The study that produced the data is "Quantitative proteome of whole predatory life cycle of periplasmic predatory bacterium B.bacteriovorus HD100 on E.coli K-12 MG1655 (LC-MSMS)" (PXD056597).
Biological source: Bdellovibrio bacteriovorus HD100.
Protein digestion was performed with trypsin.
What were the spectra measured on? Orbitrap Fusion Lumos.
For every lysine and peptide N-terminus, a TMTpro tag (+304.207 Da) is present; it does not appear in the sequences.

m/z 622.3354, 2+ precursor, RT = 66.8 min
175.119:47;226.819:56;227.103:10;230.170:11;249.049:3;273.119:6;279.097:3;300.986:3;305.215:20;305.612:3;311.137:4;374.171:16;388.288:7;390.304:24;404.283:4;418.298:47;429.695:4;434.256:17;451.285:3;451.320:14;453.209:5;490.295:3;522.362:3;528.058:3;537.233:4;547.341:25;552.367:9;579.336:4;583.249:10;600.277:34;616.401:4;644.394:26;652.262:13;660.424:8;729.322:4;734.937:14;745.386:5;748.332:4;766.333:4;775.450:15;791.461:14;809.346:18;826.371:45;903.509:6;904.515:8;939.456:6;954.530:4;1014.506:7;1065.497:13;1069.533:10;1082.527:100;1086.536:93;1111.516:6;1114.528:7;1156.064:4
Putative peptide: LPEFYDR - 0.99
Calculated mass: 1242.6569 Da | Mass error: -0.5 ppm | Intensity explained: 41% | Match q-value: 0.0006 | Protein match: Cation transport ATPase, E1-E2 family (Bd2609, Q6MK07) | Residues: 128-134 | Taxon: Bdellovibrio bacteriovorus | Neutral mass: 1242.656 Da
Marked peaks: 175.119 -> y1, 273.119 -> y2-NH3, 305.215 -> intact tag, 374.171 -> int. PEF, 390.304 -> a1, 418.298 -> b1, 453.209 -> y3, 537.233 -> int. PEFY, 583.249 -> y4-NH3, 600.277 -> y4, 616.401 -> a3, 644.394 -> b3, 652.262 -> int. PEFYD, 729.322 -> y5, 791.461 -> b4, 809.346 -> y6-NH3, 826.371 -> y6, 954.530 -> b5